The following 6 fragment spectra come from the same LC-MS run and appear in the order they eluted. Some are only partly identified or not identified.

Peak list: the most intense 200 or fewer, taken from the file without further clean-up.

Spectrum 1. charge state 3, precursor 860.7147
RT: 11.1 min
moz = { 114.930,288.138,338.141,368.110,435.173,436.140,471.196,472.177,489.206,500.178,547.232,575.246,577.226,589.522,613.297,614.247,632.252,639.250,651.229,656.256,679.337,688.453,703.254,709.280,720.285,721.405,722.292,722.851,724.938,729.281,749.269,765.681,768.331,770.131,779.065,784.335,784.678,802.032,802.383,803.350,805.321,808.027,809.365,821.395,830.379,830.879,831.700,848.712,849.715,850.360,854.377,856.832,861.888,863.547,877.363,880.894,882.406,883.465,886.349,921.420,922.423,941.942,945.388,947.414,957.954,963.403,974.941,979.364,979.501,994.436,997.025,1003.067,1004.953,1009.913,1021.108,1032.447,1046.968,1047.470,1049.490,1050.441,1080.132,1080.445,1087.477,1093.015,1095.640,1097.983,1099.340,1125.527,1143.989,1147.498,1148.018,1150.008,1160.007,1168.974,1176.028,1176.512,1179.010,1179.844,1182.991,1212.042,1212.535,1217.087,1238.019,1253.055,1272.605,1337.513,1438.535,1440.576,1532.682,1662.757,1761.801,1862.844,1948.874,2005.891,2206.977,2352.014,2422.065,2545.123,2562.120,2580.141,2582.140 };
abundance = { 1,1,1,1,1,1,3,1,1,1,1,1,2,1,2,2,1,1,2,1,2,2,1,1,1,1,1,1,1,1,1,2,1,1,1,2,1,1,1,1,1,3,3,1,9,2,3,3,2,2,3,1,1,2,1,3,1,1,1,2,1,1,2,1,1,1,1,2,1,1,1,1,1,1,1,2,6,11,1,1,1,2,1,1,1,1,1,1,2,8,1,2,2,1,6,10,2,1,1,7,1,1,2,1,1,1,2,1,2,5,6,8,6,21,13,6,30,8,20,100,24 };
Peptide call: SAAGSNSGSTTGASSNTSSSSRAYAASR (90%)
Molecular formula: C98H162N36O46
Share of listed intensity explained: 56%
Bonds covered: 13 of 27
Protein match: Fibroin 2A (A0A8K1SRZ6)
Position in protein: 786-813
Peak identities:
575.25  b7
613.30  y12-18^2
614.25  b8-18
632.25  b8
679.34  y13^2
722.85  y14^2
808.03  y26^3
821.40  y17-18^2
830.38  y17^2
830.88  y17^2 M+1
831.70  y27^3
880.89  y18^2
963.40  b22-17^2
974.94  y20^2
994.44  y21-18^2
1046.97  y22^2
1047.47  y22^2 M+1
1080.45  b24-17^2
1125.53  y11-17
1147.50  y24^2
1160.01  b26^2
1176.03  y25^2
1948.87  y20
2005.89  y21
2206.98  y23
2422.07  y26
2580.14  prec

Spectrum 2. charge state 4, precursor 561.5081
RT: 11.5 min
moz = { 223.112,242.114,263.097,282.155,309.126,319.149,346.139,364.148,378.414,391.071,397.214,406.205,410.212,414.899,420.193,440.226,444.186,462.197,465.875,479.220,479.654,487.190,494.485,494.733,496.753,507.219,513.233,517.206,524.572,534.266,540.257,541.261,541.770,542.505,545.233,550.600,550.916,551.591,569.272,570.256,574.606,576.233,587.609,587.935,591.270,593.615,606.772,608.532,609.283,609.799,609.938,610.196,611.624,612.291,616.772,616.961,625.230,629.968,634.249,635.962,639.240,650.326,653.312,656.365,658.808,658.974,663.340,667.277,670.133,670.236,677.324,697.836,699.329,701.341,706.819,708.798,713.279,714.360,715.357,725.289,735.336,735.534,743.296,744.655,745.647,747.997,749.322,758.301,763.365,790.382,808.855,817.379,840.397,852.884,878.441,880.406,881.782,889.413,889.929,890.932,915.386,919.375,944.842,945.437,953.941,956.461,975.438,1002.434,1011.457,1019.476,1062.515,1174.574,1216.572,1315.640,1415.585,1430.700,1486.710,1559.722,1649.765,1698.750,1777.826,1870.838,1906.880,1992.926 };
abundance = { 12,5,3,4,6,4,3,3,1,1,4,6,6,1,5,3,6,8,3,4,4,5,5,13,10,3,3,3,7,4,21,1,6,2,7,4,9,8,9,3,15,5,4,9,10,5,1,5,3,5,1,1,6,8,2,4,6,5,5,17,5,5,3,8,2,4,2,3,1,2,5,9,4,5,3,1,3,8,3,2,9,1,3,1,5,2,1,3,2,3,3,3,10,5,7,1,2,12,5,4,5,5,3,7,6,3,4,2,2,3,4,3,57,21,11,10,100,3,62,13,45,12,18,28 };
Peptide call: SYSGAGAYGNVHSNSGSRSAASR (99%)
Molecular formula: C90H139N33O35
Share of listed intensity explained: 47%
Bonds covered: 11 of 22
Protein match: Fibroin 2A (A0A8K1SRZ6)
Position in protein: 282-304
Peak identities:
223.11  a2
406.21  y12^3
496.75  y10^2
540.26  y11^2
550.60  y16^3
576.23  b7-18
616.96  y19^3
635.96  y20^3
706.82  y14-17^2
735.34  y15-17^2
878.44  y9
880.41  y18-18^2
889.41  y18^2
975.44  y10-17
1216.57  y12
1315.64  y13
1486.71  y15
1649.77  y16
1777.83  y18
1992.93  y21

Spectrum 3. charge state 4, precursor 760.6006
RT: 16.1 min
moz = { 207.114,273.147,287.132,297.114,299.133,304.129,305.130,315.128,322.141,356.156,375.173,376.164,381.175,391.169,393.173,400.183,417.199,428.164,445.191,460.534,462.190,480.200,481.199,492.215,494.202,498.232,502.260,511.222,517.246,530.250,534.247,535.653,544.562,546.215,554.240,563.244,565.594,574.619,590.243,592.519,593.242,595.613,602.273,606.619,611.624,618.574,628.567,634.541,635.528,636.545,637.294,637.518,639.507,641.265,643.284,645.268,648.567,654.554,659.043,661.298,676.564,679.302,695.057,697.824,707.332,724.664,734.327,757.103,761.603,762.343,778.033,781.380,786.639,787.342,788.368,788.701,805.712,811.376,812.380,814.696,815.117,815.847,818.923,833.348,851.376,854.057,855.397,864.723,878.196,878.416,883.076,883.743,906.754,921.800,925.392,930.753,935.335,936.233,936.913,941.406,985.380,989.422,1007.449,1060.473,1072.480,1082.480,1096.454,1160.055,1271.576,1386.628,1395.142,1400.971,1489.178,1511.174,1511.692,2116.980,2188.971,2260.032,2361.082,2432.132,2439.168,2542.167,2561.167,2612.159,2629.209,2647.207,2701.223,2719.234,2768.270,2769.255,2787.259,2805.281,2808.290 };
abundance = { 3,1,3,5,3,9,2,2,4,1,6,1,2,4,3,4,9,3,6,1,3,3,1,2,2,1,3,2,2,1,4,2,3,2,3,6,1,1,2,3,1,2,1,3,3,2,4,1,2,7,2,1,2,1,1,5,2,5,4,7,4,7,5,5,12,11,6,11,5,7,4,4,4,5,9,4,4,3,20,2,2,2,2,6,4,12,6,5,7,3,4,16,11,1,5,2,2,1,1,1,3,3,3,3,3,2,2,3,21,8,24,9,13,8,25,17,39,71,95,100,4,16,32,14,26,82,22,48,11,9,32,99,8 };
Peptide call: AYSASQATAASNAASSSRSTSGSRASSSSTSR (90%)
Molecular formula: C116H195N43O53
Share of listed intensity explained: 56%
Bonds covered: 9 of 31
Protein match: Fibroin 2A (A0A8K1SRZ6)
Peak identities:
207.11  a2
287.13  int(ASQ)
304.13  b3-18
305.13  b3-18 M+1
322.14  b3
393.17  b4
462.19  b5-18
480.20  b5
481.20  b5 M+1
534.25  y16^3
590.24  b6-18
661.30  b7-18
679.30  b7
762.34  b8-18
811.38  y26^3
851.38  b9
854.06  y27^3
883.08  y28^3
906.75  y29^3
1007.45  y21-17^2
1271.58  y27-18^2
2188.97  y23
2260.03  y24
2361.08  y25
2432.13  y26
2542.17  y27-18
2629.21  y28-18
2647.21  y28
2701.22  y29-17
2787.26  y30-18
2805.28  y30

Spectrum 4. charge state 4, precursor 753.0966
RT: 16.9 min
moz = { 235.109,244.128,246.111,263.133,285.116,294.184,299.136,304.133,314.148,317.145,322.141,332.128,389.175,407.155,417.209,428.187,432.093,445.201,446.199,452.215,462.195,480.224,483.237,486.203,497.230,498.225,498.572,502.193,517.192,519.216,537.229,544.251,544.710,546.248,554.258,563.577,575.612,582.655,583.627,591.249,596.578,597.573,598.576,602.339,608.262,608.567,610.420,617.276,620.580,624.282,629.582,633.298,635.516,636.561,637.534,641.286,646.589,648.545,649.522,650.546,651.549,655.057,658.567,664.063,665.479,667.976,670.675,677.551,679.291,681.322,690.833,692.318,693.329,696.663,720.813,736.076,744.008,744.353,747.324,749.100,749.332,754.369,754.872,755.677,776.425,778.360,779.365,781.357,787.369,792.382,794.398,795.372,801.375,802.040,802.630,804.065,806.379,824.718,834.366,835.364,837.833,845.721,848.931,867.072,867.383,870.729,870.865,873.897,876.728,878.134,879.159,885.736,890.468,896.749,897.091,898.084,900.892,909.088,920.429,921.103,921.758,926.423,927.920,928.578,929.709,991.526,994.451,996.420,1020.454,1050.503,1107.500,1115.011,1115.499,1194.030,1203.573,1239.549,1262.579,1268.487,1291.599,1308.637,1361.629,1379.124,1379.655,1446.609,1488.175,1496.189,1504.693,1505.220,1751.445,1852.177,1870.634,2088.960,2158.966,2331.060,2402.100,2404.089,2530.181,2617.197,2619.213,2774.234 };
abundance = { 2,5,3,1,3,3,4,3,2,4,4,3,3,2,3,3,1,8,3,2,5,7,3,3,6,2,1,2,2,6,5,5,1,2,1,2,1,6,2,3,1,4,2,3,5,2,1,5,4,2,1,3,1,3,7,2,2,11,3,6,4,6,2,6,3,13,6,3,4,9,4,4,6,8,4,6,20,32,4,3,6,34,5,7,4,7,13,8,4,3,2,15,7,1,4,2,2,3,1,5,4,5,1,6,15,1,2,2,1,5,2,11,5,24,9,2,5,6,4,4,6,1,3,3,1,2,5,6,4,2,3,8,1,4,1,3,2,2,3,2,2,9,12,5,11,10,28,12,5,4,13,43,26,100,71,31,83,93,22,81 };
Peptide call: AYSASQATAASNAASSSRSASGSRASSSSTSR (90%)
Molecular formula: C115H193N43O52
Share of listed intensity explained: 39%
Bonds covered: 10 of 31
Protein match: Fibroin 2A (A0A8K1SRZ6)
Peak identities:
235.11  b2
244.13  int(ATA)
304.13  b3-18
317.15  int(AASS)
322.14  b3
462.20  b5-18
591.25  b6-17
608.26  b6
624.28  y6
679.29  b7
693.33  y7-18
696.66  y22^3
744.01  y24^3
801.38  y26^3
834.37  b9-17
896.75  y29^3
897.09  y29^3 M+1
920.43  y9-18
1115.50  y24^2
1379.12  y30-18^2
1379.66  y30-17^2
2158.97  y23
2331.06  y25
2402.10  y26
2530.18  y27
2617.20  y28

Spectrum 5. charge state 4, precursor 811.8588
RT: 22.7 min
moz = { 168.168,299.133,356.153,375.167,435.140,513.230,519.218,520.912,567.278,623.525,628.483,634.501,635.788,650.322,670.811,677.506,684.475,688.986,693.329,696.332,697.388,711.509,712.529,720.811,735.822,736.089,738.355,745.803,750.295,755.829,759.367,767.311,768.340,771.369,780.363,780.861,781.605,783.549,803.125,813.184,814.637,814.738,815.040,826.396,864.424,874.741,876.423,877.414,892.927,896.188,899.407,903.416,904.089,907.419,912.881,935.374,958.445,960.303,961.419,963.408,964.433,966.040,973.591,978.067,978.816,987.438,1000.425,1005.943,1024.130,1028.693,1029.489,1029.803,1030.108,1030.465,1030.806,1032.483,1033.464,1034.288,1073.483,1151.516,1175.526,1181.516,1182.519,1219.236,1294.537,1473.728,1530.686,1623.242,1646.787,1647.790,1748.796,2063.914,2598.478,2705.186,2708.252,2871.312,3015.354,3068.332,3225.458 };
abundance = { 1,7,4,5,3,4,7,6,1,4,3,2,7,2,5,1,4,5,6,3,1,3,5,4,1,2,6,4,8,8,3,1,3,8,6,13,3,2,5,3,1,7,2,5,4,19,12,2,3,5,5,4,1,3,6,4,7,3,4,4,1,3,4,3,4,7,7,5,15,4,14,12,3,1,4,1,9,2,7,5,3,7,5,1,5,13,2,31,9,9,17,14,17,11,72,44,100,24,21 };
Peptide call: SAAGSYSGSRTGVNSDTSSSSGSVSSSRAYAASR (90%)
Molecular formula: C127H206N44O56
Share of listed intensity explained: 47%
Bonds covered: 12 of 33
Protein match: Fibroin 2A (A0A8K1SRZ6)
Position in protein: 1622-1655
Peak identities:
356.15  b5-18
513.23  b11^2
519.22  b6-18
567.28  y5
693.33  y14^2
750.30  b9-18
771.37  y16-18^2
780.36  y16^2
826.40  y25^3
864.42  y8-17
903.42  y28^3
1024.13  b33^3
1029.49  y32^3
1032.48  y21^2
1073.48  y22-17^2
1646.79  y17
1647.79  y17 M+1
2063.91  y21
2708.25  y28
2871.31  y29
3015.35  y31
3068.33  y32-18

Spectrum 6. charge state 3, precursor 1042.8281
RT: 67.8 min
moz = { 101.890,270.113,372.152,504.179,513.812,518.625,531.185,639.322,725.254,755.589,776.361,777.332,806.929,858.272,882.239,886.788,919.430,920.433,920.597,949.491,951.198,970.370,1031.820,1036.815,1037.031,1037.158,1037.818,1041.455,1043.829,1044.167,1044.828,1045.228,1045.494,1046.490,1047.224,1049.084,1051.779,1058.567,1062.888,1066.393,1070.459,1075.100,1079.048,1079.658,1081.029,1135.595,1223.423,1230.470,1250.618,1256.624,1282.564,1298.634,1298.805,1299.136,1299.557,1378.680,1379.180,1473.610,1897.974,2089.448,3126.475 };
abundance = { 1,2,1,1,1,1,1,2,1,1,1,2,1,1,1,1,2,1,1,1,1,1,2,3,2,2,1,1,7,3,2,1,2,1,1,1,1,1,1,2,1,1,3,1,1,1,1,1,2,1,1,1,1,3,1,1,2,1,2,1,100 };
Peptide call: DPGTC(cam)PDNIVC(cam)PAVIRPPPTNC(cam)GALGYSK (60%); or anything else (40%)
Peak identities:
270.11  b3
531.19  b5
725.25  b7-18
806.93  y15-18^2
949.49  y18^2
1036.82  prec-18^3
1037.16  prec-18^3 M+1
1079.05  y20^2
1135.60  y21^2
1298.63  y24^2
1378.68  y25^2
1897.97  y18
3126.48  prec

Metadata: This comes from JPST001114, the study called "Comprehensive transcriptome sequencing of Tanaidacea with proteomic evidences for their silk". The biological source of the sample is Zeuxo ezoensis. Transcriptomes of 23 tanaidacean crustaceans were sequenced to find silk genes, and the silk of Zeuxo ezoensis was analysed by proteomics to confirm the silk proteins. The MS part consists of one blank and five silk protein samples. Peptides were generated by digestion with trypsin. The data come from timsTOF Pro.